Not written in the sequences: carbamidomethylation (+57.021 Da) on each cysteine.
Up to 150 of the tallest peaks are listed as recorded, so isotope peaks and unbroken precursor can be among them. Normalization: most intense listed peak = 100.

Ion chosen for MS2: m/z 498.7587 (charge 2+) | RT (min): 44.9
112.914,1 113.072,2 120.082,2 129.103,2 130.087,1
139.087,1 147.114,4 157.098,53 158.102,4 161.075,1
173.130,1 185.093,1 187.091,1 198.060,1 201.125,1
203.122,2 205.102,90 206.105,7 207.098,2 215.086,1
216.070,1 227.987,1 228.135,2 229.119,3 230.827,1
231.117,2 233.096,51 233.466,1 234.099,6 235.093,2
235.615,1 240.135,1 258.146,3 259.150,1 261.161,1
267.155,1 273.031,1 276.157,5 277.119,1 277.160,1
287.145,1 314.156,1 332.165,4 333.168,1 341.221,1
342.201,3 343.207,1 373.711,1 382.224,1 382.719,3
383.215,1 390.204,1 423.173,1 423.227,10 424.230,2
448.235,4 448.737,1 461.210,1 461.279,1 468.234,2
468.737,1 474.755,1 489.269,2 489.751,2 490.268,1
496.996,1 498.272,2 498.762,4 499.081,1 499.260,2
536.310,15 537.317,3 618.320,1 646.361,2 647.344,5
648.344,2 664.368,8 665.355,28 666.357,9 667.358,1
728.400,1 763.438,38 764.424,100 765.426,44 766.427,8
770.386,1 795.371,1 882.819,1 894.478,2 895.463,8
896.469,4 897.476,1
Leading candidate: TMVQ[Deamidated]LFEK [secure, 99%]
Mods: deamidation on Q4
Chemical formula: C45H73N9O14S
Intensity explained: 76%
Measured neutral mass: 995.503 Da
Residues whose order the peaks leave open: none
Labelled peaks: immonium F (120.082); y1-H2O (129.103); y1-NH3 (130.087); y1 (147.114); int(VQ[Deamidated]-CO) (201.125); int(MV-CO) (203.122); a2 (205.102); a2 13C (206.105); b2-H2O (215.086); int(VQ[Deamidated]) (229.119); int(MV) (231.117); b2 (233.096); b2 13C (234.099); y2-H2O (258.146); y2-H2O 13C (259.150); int(LF) (261.161); y2 (276.157); int(FE) (277.119); y2 13C (277.160); b3-H2O (314.156); b3 (332.165); b3 13C (333.168); y6-H2O++ (373.711); y6++ (382.719); int(Q[Deamidated]LF) (390.204); y3 (423.227); y3 13C (424.230); y7++ (448.235); y7++ 13C (448.737); b4 (461.210); p-H2O++ (489.751); p++ (498.762); p++ 13C (499.260); y4 (536.310); y4 13C (537.317); y5-H2O (647.344); y5-H2O 13C (648.344); y5 (665.355); y5 13C (666.357); y5 13C2 (667.358); y6 (764.424); y6 13C (765.426); y6 13C2 (766.427); y7 (895.463); y7 13C (896.469); y7 13C2 (897.476)

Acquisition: Sample origin: Homo sapiens. The sample was digested using trypsin. The data were collected using HCD fragmentation.